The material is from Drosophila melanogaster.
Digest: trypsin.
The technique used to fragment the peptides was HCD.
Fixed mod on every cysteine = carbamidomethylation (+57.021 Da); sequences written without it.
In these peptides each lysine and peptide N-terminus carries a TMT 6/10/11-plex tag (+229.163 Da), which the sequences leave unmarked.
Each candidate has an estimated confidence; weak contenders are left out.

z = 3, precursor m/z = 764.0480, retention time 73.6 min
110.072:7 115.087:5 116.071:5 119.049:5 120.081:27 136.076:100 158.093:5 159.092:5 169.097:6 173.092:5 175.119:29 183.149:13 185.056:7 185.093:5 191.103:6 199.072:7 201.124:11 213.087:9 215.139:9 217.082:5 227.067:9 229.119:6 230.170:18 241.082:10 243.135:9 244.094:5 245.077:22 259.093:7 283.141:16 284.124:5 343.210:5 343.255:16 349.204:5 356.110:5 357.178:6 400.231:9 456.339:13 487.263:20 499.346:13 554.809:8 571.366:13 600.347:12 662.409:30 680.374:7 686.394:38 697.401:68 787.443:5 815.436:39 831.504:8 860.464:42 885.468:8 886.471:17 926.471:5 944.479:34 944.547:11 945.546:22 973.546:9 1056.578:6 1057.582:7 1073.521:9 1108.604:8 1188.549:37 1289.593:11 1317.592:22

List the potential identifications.
1. IIDDEEEDEIYPLSGPAR: 99%

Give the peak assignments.
136.076,imm Y
697.401,y7
860.464,y8
815.436,b5
686.394,b4
1188.549,b8
944.479,b6
175.119,y1
245.077,internal DE
1317.592,b9
487.263,y5
230.170,intact tag
343.255,b1
571.366,b3
456.339,b2
600.347,y6
1289.593,a9
201.124,internal LS
241.082,internal EE-H2O
227.067,internal DE-H2O
973.546,y9
1073.521,b7
400.231,y4
215.139,internal EI-CO
243.135,internal EI
680.374,y7-NH3
259.093,internal EE
169.097,internal PA
229.119,internal ID
343.210,y3
926.471,b6-H2O
349.204,y7^2
787.443,a5
217.082,internal DE-CO
158.093,y1-NH3

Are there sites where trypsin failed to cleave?
No site was missed.

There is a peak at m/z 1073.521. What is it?
m/z 1073.521 is due to b7, that is, the first 7 residues (IIDDEEE), charge 1+.